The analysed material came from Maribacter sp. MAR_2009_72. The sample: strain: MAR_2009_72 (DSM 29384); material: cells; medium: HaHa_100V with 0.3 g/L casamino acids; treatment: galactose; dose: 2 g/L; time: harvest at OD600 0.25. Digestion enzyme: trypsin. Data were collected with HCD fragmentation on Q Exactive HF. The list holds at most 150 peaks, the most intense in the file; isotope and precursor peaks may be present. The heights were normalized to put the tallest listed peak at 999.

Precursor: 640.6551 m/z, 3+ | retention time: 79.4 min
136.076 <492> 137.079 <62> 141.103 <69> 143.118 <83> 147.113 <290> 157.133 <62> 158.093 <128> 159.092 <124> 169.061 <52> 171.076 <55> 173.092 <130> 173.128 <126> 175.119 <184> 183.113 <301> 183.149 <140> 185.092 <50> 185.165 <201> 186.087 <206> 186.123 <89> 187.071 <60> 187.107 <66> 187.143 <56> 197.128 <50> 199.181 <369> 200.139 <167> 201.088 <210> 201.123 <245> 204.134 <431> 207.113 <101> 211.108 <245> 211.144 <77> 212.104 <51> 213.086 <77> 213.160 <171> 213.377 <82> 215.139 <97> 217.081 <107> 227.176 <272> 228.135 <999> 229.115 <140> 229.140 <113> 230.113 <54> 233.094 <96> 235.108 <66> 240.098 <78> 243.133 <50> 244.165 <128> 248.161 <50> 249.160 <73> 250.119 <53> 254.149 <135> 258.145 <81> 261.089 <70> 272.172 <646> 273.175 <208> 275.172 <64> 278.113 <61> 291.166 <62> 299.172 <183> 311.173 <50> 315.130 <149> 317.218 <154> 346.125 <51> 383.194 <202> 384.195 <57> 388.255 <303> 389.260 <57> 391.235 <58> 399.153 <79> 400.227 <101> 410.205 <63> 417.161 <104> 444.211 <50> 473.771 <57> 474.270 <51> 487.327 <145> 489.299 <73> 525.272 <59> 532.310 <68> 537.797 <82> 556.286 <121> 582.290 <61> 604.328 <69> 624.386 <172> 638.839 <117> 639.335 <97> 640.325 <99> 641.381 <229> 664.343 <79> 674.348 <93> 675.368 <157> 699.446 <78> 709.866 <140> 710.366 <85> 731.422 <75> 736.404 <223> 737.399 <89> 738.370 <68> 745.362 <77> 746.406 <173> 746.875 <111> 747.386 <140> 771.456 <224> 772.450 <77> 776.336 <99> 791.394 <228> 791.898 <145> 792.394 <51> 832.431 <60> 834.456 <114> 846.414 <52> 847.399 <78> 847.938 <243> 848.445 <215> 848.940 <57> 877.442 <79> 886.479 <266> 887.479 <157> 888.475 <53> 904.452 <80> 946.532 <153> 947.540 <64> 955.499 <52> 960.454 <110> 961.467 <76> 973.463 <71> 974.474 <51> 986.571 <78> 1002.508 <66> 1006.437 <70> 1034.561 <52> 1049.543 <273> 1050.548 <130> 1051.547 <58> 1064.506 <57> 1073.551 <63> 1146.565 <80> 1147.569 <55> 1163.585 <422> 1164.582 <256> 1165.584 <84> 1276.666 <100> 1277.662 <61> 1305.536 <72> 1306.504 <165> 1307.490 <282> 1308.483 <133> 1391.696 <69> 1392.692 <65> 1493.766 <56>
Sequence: unknown